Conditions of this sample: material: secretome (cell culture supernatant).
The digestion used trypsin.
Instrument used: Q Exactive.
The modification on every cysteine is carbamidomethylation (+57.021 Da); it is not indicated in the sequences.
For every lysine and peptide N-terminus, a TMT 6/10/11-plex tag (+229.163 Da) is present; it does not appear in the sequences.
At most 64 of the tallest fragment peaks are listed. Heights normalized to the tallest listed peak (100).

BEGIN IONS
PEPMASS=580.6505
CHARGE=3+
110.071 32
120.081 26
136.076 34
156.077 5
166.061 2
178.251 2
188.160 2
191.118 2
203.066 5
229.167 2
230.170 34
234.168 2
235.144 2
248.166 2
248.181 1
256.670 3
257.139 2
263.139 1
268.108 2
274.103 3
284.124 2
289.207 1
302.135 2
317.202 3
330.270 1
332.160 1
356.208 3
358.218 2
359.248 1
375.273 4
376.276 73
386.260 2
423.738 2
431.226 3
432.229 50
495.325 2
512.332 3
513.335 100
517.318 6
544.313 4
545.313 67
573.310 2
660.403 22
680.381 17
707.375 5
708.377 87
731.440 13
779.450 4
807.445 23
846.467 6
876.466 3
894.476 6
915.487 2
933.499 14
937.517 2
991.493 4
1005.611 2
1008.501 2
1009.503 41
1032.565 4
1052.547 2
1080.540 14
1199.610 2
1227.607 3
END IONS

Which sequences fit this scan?
1) SDLYVSDAFHK - very strong, 99%

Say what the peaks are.
376.28 → y1 +K
513.34 → y2 +H
660.40 → y3 +F
731.44 → y4 +A
846.47 → y5 +D
423.74 → y5^2
933.50 → y6 +S
1032.57 → y7 +V
317.20 → b1 +S
432.23 → b2 +D
545.31 → b3 +L
708.38 → b4 +Y
807.45 → b5 +V
894.48 → b6 +S
1009.50 → b7 +D
1080.54 → b8 +A
1227.61 → b9 +F
359.25 → y1-NH3
495.33 → y2-H2O
915.49 → y6-H2O
876.47 → b6-H2O
991.49 → b7-H2O
289.21 → a1
517.32 → a3
680.38 → a4
779.45 → a5
1052.55 → a8
1199.61 → a9
203.07 → int. SD
235.14 → int. YV-CO
263.14 → int. YV
274.10 → int. SDA
284.12 → int. VSD-H2O
302.14 → int. VSD
110.07 → imm(H)
120.08 → imm(F)
136.08 → imm(Y)
230.17 → cleaved tag

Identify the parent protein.
Antithrombin-III (SERPINC1, P41361, Bos taurus), residues 393 to 403.